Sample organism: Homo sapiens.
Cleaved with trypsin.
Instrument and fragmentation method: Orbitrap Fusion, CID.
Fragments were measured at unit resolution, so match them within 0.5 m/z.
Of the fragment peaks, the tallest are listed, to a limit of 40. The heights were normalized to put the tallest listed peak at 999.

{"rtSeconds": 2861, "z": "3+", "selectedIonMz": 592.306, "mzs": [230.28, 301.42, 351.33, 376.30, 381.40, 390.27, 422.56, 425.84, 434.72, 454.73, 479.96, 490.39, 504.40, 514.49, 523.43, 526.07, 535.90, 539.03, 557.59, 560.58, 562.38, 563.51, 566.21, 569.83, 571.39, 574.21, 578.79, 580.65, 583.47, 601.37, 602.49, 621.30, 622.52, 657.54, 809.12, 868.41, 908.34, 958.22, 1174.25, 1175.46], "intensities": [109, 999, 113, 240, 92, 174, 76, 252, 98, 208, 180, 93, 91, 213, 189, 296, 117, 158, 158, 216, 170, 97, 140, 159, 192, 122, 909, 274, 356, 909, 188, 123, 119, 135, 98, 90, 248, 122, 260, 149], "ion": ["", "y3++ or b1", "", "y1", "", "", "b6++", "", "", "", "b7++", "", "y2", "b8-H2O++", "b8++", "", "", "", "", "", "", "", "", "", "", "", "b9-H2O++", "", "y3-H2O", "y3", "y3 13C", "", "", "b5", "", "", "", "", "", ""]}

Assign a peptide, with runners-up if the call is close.
(tmt)-APDGSWDSEPQK(tmt) (99%)